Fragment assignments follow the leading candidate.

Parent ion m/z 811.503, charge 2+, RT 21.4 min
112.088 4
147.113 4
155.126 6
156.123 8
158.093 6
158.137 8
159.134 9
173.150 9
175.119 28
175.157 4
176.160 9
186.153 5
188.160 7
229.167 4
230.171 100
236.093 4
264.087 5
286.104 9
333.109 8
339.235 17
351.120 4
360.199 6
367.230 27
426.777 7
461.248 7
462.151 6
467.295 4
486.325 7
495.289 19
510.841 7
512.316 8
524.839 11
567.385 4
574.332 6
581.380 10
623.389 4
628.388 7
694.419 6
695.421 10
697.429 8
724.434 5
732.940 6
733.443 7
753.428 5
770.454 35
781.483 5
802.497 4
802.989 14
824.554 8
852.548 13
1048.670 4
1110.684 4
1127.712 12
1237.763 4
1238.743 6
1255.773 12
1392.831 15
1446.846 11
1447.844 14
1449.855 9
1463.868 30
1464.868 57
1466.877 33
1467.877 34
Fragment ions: y1 at 175.119; y3 at 360.199; y4 at 461.248; y5 at 574.332; y7 at 770.454; y8 at 1127.712; y9 at 1255.773; y9^2 at 628.388; b1 at 367.230; b2 at 495.289; b3 at 852.548; b5 at 1048.670; b5^2 at 524.839; b6^2 at 581.380; y1-NH3 at 158.093; y7-NH3 at 753.428; y8-NH3 at 1110.684; y9-H2O at 1237.763; y9-NH3 at 1238.743; b7-NH3^2 at 623.389; a1 at 339.235; a2 at 467.295; a3 at 824.554; parent-H2O^2 at 802.497; parent-NH3^2 at 802.989; imm R-NH3 at 112.088; whole tag at 230.171
First choice: [TMT6plex]-HQK[TMT6plex]PVLTGQR
How sure: 99%
Calculated monoisotopic mass: 1620.9830 Da; Share of listed intensity explained: 49%; Cleavages seen: 7 of 9; Protein match: eIF5-mimic protein 1 (Bzw2, Q91VK1); Residues: 4-13; Order taken from the database: P4-V5, G8-Q9

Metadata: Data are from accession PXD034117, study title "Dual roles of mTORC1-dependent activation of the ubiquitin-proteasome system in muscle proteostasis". Species: Mus musculus. Experimental condition: material: skeletal muscle. The peptides come from proteins digested with trypsin. Acquisition instrument: Q Exactive HF.